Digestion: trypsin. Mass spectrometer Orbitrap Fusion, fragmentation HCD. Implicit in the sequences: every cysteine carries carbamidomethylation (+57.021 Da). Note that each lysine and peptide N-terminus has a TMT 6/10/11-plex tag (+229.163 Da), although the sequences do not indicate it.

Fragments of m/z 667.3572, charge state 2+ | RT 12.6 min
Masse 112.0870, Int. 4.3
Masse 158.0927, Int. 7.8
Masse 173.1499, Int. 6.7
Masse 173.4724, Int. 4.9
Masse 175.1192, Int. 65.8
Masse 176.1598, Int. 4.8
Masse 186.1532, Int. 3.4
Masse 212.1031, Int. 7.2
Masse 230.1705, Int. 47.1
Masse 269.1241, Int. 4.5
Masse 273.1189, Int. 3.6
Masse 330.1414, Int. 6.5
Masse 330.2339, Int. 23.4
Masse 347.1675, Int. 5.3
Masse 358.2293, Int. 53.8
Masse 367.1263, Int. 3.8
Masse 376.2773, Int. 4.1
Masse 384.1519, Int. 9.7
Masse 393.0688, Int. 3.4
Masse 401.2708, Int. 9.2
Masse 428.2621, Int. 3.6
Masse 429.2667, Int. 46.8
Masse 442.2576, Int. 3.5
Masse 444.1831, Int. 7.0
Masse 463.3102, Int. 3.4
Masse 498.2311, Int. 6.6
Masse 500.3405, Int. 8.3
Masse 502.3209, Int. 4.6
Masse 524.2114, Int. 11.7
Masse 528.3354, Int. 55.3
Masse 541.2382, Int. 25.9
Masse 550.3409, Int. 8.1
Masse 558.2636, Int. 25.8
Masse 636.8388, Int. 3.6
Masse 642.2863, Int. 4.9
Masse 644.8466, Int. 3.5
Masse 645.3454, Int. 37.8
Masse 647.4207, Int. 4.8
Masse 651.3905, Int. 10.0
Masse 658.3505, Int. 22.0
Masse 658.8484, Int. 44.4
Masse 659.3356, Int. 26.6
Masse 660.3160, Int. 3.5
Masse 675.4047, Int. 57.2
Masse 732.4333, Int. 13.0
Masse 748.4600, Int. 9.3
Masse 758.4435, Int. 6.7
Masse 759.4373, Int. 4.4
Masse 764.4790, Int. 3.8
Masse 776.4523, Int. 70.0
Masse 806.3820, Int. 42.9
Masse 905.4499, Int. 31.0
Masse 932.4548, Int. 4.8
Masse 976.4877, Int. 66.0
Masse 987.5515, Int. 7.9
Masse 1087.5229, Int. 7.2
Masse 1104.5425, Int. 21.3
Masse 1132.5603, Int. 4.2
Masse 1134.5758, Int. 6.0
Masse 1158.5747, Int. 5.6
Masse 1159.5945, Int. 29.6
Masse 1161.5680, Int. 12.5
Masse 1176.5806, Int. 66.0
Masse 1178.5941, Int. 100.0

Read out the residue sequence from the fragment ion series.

Precursor neutral mass is 1332.700 Da (m/z 667.3572, charge state 2+).

y series, read from the C-terminus, beginning at water plus a proton (19.018):
y1 175.1192: +156.1014 = R
y3 347.1675: +172.0483 = a gap that may be D + G (this step gives no order)
y5 558.2636: +211.0961 = a gap that may be N + P (this step gives no order)
y7 806.3820: +248.1184 = a gap that may be F + T (this step gives no order)
y8 905.4499: +99.0679 = V
y9 976.4877: +71.0378 = A
Whole peptide (MH+) minus the last y ion: 357.22 = Q with the terminal +229.16

b ions read from the N-terminal end; the starting point is a proton (1.007):
b1 358.2293: +357.2220 = Q with the terminal +229.16
b2 429.2667: +71.0374 = A
b3 528.3354: +99.0687 = V
b4 675.4047: +147.0693 = F
b5 776.4523: +101.0476 = T
b7 987.5515: +211.0992 = a gap that may be N + P (this step gives no order)
b9 1159.5945: +172.0430 = a gap that may be D + G (this step gives no order)
Subtracting water and the last b ion from MH+: 156.10 = R

These singly charged ions give only part of the sequence: QAVFT[211.0992 Da][172.0430 Da]R.

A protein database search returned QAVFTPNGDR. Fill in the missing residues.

211.0992: PN, 211.096 by calculation
172.0430: GD, 172.048 by calculation
The peptide's calculated mass is 1332.699 Da.

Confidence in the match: 0.99
Fragment matches: 776.4523 b5 | 976.4877 y9 | 175.1192 y1 | 675.4047 b4 | 528.3354 b3 | 358.2293 b1 | 230.1705 whole tag | 429.2667 b2 | 658.8484 prec-NH3++ | 806.3820 y7 | 905.4499 y8 | 1159.5945 b9 | 541.2382 y5-NH3 | 558.2636 y5 | 330.2339 a1 | 658.3505 prec-H2O++ | 384.1519 internal PNGD | 748.4600 a5 | 401.2708 a2 | 500.3405 a3 | 987.5515 b7 | 158.0927 y1-NH3 | 212.1031 internal PN | 444.1831 y4-NH3 | 758.4435 b5-H2O | 330.1414 y3-NH3 | 347.1675 y3 | 642.2863 y6-NH3 | 269.1241 internal PNG | 112.0870 imm R-NH3 | 273.1189 y2-NH3